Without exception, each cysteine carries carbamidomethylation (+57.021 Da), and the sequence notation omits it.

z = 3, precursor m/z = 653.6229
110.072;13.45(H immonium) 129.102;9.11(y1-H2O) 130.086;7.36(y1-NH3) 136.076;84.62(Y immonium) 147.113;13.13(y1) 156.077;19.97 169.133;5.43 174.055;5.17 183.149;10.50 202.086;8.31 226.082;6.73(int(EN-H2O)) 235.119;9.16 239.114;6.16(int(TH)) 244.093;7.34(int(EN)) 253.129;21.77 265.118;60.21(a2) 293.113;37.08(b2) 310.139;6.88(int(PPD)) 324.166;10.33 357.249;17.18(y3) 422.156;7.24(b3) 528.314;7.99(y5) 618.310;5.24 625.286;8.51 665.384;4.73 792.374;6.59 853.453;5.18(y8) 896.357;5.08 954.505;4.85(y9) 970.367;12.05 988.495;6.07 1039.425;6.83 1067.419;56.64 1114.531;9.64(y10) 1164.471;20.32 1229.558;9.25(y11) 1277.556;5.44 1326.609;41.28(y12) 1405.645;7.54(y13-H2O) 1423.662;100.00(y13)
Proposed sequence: YEENPPDCTSTHGNPIK
ID confidence: high
Chemical formula: C82H123N23O31S
Calculated mass: 1957.8476 Da
Precursor error: -0.4 ppm
Bonds covered: 11 of 16
Precursor neutral mass: 1957.847 Da
Order not fixed by the main ion series: Y1-E2, S10-H12, G13-N14, P15-I16

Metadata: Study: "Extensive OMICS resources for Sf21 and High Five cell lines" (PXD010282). Species in the dataset: Spodoptera frugiperda and Trichoplusia ni. Sample details: strain: Sf21; material: cells; extract: tryptic peptides, high pH reversed-phase prefractionated; method: MaxQuant Andromeda peak list, HCD FTMS. Enzyme used for proteolysis: trypsin. Fragments with a clear isotope pattern were recalculated as singly charged ions.